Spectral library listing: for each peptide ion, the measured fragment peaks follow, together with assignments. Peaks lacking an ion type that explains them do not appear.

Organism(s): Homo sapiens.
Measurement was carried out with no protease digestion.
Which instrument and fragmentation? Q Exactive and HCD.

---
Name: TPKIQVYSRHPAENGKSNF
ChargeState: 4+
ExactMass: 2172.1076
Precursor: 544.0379
mz_array: [605.843, 482.233, 753.864, 795.370, 166.087, 691.366, 518.776, 519.027, 666.326, 171.114, 672.330, 568.350, 659.014, 199.109, 539.784, 552.282, 777.359, 540.035, 803.397, 866.407, 667.419, 867.424, 537.313, 407.207, 503.274, 745.349, 460.262, 923.970, 539.536, 327.204, 778.347, 495.260, 616.316]
intensity_array: [1000, 565, 434, 404, 348, 341, 329, 329, 307, 301, 289, 237, 231, 226, 226, 187, 187, 180, 178, 174, 172, 167, 164, 150, 144, 143, 139, 133, 127, 118, 116, 114, 106]
assignment: ["b10^2", "y9^2", "y13^2", "y7", "y1", "y18^3", "y18^4", "y18^4 isotope", "y6", "a2", "y12^2", "b5", "y17^3", "b2", "precursor-17^4", "y5", "y7-18", "precursor-17^4 isotope", "y14^2", "y8", "b6", "y15^2", "b9^2", "internal YSR", "b13^3", "y13-17^2", "b12^3", "y16^2", "precursor-18^4", "b3", "y7-17", "y4", "y16^3"]
How sure: 0.99

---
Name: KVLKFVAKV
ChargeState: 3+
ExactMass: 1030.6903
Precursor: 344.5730
mz_array: [228.172, 246.183, 120.082, 317.221, 211.146, 338.897, 118.087, 416.290, 563.359, 402.773, 691.456, 452.305, 341.257, 804.541, 229.156, 488.327, 324.231, 469.353, 300.200]
intensity_array: [1000, 798, 336, 184, 153, 149, 144, 127, 106, 75, 66, 63, 62, 59, 58, 46, 42, 37, 36]
assignment: ["b2", "y2", "immonium F", "y3", "b2-17", "precursor-17^3", "y1", "y4", "y5", "y7^2", "y6", "y8^2", "b3", "y7", "y2-17", "internal VLKF", "b3-17", "b4", "b5-17^2"]
How sure: 0.99